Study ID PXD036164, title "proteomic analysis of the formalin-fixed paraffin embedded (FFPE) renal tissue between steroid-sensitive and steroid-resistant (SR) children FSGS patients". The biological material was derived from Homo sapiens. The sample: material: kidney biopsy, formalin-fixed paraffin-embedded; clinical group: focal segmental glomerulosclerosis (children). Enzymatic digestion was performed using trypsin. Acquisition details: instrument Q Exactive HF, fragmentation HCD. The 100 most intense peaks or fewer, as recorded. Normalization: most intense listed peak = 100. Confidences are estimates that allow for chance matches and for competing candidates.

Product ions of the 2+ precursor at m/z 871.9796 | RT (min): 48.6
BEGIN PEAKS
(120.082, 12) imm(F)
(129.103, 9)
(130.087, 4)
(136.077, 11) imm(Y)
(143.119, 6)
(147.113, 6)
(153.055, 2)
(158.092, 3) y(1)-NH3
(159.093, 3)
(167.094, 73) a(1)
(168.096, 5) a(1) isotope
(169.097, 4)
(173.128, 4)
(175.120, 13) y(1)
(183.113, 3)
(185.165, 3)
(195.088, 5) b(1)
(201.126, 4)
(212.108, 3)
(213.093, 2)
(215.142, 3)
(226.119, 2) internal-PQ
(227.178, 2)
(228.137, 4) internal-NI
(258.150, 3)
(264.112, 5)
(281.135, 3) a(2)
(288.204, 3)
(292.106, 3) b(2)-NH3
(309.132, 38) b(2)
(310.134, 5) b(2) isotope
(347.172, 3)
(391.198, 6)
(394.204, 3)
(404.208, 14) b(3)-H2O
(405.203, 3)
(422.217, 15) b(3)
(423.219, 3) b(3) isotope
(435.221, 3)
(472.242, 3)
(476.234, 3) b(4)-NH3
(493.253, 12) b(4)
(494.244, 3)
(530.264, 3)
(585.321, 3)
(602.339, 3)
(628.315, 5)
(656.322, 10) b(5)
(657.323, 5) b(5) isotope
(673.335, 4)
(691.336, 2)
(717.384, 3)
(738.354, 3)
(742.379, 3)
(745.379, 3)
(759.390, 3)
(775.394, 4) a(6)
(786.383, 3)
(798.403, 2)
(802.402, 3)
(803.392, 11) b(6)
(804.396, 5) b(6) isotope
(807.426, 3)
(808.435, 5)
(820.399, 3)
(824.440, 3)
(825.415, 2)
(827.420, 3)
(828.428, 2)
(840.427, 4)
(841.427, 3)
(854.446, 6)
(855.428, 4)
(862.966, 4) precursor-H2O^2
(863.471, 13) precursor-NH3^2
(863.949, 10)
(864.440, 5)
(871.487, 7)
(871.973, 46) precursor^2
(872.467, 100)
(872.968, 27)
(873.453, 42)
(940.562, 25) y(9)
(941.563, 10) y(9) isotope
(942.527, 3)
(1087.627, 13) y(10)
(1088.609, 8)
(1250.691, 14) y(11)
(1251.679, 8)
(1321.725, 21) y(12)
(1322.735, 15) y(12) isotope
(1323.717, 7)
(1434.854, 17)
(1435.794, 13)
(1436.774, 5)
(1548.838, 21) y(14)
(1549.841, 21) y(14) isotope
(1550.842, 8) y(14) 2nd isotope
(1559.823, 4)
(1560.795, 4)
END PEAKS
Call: [Carbamidomethyl]-HNIAYFPQIVSVAAR
How sure: low
Alternatives: H[Carbamidomethyl]NIAYFPQIVSVAAR [low]
From protein: Isochorismatase domain-containing protein 2 (ISOC2, Q96AB3)
Taxon: Homo sapiens
Neutral mass: 1741.945 Da